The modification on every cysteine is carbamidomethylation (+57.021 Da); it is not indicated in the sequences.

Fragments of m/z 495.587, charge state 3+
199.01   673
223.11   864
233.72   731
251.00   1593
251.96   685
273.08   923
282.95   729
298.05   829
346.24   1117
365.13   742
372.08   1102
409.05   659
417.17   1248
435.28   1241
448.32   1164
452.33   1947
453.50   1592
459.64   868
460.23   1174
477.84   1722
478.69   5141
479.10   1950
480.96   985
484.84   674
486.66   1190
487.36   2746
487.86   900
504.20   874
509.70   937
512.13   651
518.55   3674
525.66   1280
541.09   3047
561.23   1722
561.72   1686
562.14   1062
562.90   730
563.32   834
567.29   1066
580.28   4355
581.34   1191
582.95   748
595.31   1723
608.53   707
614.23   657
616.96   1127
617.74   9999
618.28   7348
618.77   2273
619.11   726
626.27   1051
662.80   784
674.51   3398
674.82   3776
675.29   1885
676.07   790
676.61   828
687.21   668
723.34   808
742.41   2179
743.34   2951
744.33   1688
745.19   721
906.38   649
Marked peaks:
ion	m/z
a2+	223.11
b5++	298.05
y5++ or b6++	372.08
y3+	417.17
b4+	435.28
y7++ or b8-H2O++	525.66
y8++	561.23
y4+	580.28
y4+ M+1	581.34
b5+	595.31
y9++	617.74
y10++	674.82
b6+	742.41
y5+	743.34
y5+ M+1	744.33
Peptide: HLLACFYYNKR - near certain, 99%
Monoisotopic mass: 1483.7394 Da | Share of listed intensity explained: 34% | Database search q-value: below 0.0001 | Protein match: Uncharacterized protein YphG (yphG, P76585) | Taxon: Escherichia coli

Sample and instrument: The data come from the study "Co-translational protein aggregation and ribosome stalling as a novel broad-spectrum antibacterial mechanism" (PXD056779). organism=Escherichia coli. The study examines how the antimicrobial peptide P33 kills bacteria by causing co-translational aggregation of nascent proteins into inclusion bodies. Escherichia coli was exposed to P33 at its minimum inhibitory concentration for 0 to 60 minutes, fixed, and separated into soluble and inclusion body fractions for label-free proteomics. Sample details: material: cells. The peptides result from digestion with trypsin. The measurements were made on LTQ Orbitrap Elite. Fragment masses are of low resolution, good to about 0.5 m/z.